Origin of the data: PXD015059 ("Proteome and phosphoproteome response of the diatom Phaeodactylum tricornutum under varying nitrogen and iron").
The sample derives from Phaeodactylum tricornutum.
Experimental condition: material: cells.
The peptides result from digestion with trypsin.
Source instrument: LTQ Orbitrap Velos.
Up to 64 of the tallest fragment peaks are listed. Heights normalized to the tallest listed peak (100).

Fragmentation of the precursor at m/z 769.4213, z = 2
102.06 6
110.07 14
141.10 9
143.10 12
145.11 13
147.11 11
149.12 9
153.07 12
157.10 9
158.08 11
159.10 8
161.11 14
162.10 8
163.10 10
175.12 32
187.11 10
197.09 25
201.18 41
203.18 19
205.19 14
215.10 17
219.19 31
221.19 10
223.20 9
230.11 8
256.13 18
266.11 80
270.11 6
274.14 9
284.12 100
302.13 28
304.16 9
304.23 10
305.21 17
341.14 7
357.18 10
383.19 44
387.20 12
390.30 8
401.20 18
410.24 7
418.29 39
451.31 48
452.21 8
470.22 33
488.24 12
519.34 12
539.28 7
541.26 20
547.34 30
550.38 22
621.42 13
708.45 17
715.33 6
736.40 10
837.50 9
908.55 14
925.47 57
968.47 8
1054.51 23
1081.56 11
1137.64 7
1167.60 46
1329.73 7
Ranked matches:
#1 (ac)-ATSVSAAAESAVK(itraq8) (confidence 99%)
Chemical formula: C58[13C]7H112N17[15N]O24; Monoisotopic mass: 1536.8302 Da; Mass error: -1.4 ppm; Intensity explained: 40%; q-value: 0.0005; Organism: Phaeodactylum tricornutum
Peak identities:
102.06 6 imm E
110.07 14 ?
141.10 9 ?
143.10 12 ?
145.11 13 ?
147.11 11 ?
149.12 9 ?
153.07 12 ?
157.10 9 ?
158.08 11 ?
159.10 8 ?
161.11 14 ?
162.10 8 ?
163.10 10 ?
175.12 32 ?
187.11 10 a2
197.09 25 b2-H2O
201.18 41 ?
203.18 19 ?
205.19 14 ?
215.10 17 b2
219.19 31 ?
221.19 10 ?
223.20 9 ?
230.11 8 int(SAA)
256.13 18 ?
266.11 80 ?
270.11 6 ?
274.14 9 a3
284.12 100 b3-H2O
302.13 28 b3
304.16 9 ?
304.23 10 ?
305.21 17 intact tag
341.14 7 ?
357.18 10 ?
383.19 44 b4-H2O
387.20 12 ?
390.30 8 ?
401.20 18 b4
410.24 7 ?
418.29 39 ?
451.31 48 y1
452.21 8 ?
470.22 33 b5-H2O
488.24 12 b5
519.34 12 ?
539.28 7 ?
541.26 20 b6-H2O
547.34 30 ?
550.38 22 y2
621.42 13 y3
708.45 17 y4
715.33 6 ?
736.40 10 ?
837.50 9 y5
908.55 14 y6
925.47 57 ?
968.47 8 ?
1054.51 23 ?
1081.56 11 ?
1137.64 7 y9
1167.60 46 ?
1329.73 7 ?